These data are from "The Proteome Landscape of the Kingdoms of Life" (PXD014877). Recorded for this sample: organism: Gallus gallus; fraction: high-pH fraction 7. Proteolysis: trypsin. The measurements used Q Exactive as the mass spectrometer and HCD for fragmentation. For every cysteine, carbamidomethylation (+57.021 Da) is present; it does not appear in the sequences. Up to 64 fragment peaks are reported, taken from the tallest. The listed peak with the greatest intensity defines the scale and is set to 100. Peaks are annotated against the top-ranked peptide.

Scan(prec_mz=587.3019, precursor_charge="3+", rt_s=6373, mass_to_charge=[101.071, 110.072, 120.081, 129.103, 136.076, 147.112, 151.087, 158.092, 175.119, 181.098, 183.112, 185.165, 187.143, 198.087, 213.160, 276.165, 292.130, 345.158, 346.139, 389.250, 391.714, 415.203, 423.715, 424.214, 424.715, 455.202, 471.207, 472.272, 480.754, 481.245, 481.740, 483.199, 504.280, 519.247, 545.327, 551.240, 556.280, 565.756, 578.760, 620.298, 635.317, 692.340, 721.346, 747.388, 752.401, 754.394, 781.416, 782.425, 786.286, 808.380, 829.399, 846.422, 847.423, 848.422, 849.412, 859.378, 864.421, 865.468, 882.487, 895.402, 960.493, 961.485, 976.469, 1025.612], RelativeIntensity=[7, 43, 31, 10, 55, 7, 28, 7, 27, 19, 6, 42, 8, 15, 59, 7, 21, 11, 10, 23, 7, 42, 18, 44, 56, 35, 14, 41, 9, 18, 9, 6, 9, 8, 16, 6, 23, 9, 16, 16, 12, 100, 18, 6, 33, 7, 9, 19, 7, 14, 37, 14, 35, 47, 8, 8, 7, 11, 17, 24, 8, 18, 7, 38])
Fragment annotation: 752.401 is b7 | 175.119 is y1 | 895.402 is y8 | 556.280 is b5 | 181.098 is b2-18 | 721.346 is y6 | 620.298 is y5 | 808.380 is y7 | 635.317 is b6-18 | 346.139 is b3 | 519.247 is y4 | 158.092 is y1-17 | 276.165 is y2
Top hit: TPM[Oxidation]PLPVISSTTENTR, confident
PTMs: oxidation on M3
Precursor error: +0.9 ppm
Share of listed intensity explained: 16%
Backbone bonds with an ion: 10 of 15
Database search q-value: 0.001
Order taken from the database: T1-M3, P4-L5, P6-V7, E13-N14